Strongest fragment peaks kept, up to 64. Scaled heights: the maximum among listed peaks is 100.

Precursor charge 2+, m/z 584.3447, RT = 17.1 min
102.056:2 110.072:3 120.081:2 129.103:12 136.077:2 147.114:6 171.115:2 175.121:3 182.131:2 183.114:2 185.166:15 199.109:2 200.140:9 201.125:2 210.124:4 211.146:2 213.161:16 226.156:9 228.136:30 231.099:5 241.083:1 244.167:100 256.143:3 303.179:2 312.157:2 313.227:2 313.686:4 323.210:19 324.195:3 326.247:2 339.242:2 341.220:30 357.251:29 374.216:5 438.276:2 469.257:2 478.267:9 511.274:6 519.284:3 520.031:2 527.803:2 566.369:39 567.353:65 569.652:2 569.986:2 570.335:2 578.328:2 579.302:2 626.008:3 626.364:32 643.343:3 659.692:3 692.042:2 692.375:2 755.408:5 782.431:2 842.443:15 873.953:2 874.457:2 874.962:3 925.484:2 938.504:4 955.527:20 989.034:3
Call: LVLSEPPKER (99%)
PTMs: none
Formula: C52H90N14O16
Mass error: +7.6 ppm
Bonds covered: 6 of 9
Protein's organism: Acididesulfobacillus acetoxydans
Observed mass: 1166.675 Da
Cleavage: one end was not made by the enzyme
Residues whose order the peaks leave open: P6-E9
Ion assignments: 175.12 [y(1)], 626.36 [y(5)], 313.69 [y(5) 2+], 755.41 [y(6)], 842.44 [y(7)], 955.53 [y(8)], 478.27 [y(8) 2+], 527.80 [y(9) 2+], 213.16 [b(2)], 326.25 [b(3)], 938.50 [y(8)-NH3], 469.26 [y(8)-H2O 2+], 519.28 [y(9)-NH3 2+], 185.17 [a(2)], 323.21 [internal-PPK], 102.06 [imm E]

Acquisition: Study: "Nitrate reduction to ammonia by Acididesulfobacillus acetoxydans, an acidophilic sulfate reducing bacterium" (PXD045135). Sample source (organism): Acididesulfobacillus acetoxydans. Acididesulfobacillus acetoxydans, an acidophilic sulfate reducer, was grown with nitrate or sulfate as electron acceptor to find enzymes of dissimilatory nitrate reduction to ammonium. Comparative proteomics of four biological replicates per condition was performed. Conditions of this sample: strain: DSM 29876; material: cells; medium: anoxic basal medium with glycerol and yeast extract; time: mid-exponential phase; treatment: sulfate as electron acceptor (20 mM sulfate). For digestion, trypsin was used. Run on Orbitrap Exploris 480, fragmented with HCD.